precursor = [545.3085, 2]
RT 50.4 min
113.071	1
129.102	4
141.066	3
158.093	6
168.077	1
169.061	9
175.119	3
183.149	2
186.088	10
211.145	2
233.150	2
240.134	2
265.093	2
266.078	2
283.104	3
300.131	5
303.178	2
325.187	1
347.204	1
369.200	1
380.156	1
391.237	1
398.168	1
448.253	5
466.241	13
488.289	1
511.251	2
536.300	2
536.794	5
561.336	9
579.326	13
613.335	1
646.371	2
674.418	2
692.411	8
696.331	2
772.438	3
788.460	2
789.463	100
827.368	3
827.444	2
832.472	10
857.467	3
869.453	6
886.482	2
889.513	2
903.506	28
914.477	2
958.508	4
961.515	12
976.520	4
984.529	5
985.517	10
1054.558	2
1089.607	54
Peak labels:
1089.61 → precursor
961.52 → y8
832.47 → y7
536.79 → precursor-NH3++
958.51 → b8
857.47 → b7
536.30 → precursor-H2O++
240.13 → b2-H2O
233.15 → y2
Peptide call: KEAQRIMTL, highly likely
Modified residues: none
Molecular formula: C46H84N14O14S
Precursor mass error: +1.1 ppm
Intensity explained: 24%
Cleavages seen: 4 of 8
Protein's organism: Homo sapiens
Stretches of unproven order: A3-M7
Looks chimeric with: NANPLIYQR, charge 2, m/z 544.80; its peaks: y1 175.12, b2 186.09, b3 300.13, y2 303.18, y3 466.24, y4 579.33, y5 692.41, y6 789.46, y7 903.51, b8 914.48

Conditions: Species: Homo sapiens. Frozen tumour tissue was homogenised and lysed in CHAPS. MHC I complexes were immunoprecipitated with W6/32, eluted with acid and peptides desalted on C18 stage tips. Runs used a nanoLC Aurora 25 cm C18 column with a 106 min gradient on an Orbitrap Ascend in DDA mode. Sample conditions: material: primary tumor tissue (colon); clinical group: colorectal adenocarcinoma; extract: HLA class I peptides (W6/32 immunoprecipitation). The peptides went into the measurement without being digested by a protease. Instrument: Orbitrap Ascend.